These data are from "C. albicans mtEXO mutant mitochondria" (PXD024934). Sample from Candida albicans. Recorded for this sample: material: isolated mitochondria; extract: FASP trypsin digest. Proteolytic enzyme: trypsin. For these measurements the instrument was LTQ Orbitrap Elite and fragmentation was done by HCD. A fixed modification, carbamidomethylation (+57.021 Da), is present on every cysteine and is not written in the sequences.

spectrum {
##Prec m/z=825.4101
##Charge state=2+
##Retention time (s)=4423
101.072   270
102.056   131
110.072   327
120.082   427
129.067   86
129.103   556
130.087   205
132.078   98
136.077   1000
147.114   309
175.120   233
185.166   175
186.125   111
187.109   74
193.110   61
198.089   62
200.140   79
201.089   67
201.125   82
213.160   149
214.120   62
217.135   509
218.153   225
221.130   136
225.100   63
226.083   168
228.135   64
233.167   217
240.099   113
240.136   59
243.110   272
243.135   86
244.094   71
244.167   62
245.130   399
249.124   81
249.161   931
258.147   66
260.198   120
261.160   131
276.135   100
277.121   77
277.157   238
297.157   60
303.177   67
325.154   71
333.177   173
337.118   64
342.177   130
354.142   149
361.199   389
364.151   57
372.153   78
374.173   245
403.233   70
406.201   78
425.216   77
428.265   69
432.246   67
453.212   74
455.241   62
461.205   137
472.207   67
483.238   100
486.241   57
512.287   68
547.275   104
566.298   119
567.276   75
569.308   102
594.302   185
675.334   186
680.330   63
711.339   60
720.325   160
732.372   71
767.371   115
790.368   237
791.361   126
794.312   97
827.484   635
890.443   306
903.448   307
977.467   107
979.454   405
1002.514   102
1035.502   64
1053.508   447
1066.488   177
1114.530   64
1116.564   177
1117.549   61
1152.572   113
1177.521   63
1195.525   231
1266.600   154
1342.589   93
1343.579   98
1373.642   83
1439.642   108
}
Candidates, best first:
  YIEQNVLDQDVDAK [almost certain, 99%]
Precursor error: +6.8 ppm
Explained intensity: 36%
From protein: UBX domain-containing protein (CAALFM_C406740CA, Q5A0W1)
Protein's organism: Candida albicans
Observed mass: 1648.806 Da
Assigned peaks: {"y1": 147.114, "y2": 218.153, "y3": 333.177, "y4": 432.246, "y5": 547.275, "y6": 675.334, "y7": 790.368, "y8": 903.448, "y9": 1002.514, "y10": 1116.564, "y12": 1373.642, "b2": 277.157, "b3": 406.201, "y1-H2O": 129.103, "y1-NH3": 130.087, "y2-H2O": 200.140, "y2-NH3": 201.125, "a2": 249.161, "QNV internal": 342.177, "EQN-H2O internal": 354.142, "EQN internal": 372.153, "LDQD internal": 472.207, "Imm-Q": 101.072, "Imm-E": 102.056, "Imm-Y": 136.077}